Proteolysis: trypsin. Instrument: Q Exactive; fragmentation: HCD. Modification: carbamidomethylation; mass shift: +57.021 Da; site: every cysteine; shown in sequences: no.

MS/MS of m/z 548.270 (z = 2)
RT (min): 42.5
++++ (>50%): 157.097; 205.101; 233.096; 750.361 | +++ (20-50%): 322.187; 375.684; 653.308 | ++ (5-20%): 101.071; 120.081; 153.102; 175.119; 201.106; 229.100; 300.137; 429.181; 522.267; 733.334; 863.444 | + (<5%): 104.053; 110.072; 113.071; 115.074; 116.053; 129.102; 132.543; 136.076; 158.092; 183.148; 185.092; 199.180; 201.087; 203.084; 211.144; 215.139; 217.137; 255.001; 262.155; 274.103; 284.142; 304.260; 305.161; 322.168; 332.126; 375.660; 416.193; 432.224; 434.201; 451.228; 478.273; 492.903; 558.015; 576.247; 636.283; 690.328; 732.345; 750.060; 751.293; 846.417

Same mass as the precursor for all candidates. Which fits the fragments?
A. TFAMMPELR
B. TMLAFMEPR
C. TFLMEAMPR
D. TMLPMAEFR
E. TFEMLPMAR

Choice D (TMLPMAEFR). Number of matched b and y ions: 1 for A, 6 for B, 1 for C, 10 for D and 1 for E.

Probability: 99%
Fragment matches: {"y1": 175.119, "y2": 322.187, "y3": 451.228, "y4": 522.267, "y5": 653.308, "y6": 750.361, "y6^2+": 375.684, "y7": 863.444, "y7^2+": 432.224, "b2": 233.096, "y1-17": 158.092, "y2-17": 305.161, "y3-17": 434.201, "y5-17": 636.283, "y6-18": 732.345, "y6-17": 733.334, "y7-17": 846.417, "a2": 205.101, "internal LP-28": 183.148, "internal AE": 201.087, "internal PM-28": 201.106, "internal MA": 203.084, "internal LP": 211.144, "internal PM": 229.100, "internal PMA": 300.137, "internal MAE": 332.126, "internal PMAE": 429.181, "internal PMAEF": 576.247, "imm(M)": 104.053, "imm(F)": 120.081}